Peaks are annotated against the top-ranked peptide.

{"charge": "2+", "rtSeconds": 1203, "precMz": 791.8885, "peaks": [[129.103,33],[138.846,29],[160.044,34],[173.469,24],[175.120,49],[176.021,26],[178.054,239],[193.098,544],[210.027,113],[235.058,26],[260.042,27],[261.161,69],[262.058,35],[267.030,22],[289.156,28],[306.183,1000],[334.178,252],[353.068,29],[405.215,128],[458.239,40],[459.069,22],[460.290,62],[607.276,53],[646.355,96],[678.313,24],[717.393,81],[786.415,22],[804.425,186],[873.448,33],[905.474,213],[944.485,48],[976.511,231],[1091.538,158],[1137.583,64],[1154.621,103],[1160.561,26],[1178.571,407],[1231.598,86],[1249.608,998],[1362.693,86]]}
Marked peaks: y1 at 175.120, y4 at 460.290, y6 at 646.355, y7 at 717.393, y8 at 804.425, y9 at 905.474, y10 at 976.511, y11 at 1091.538, y12 at 1178.571, y13 at 1249.608, y14 at 1362.693, b2 at 334.178, b3 at 405.215, b5 at 607.276, b6 at 678.313, y8-H2O at 786.415, y12-H2O at 1160.561, y13-H2O at 1231.598, a1 at 193.098, a2 at 306.183
Top hit: (cam)-YIASDATSAGEATIR
Match confidence: moderate
Neutral mass: 1581.762 Da

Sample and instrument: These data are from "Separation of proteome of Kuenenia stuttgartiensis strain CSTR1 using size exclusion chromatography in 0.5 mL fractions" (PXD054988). Sample source (organism): Candidatus Kuenenia stuttgartensis. The peptides come from proteins digested with trypsin. These are HCD spectra acquired on Orbitrap Fusion.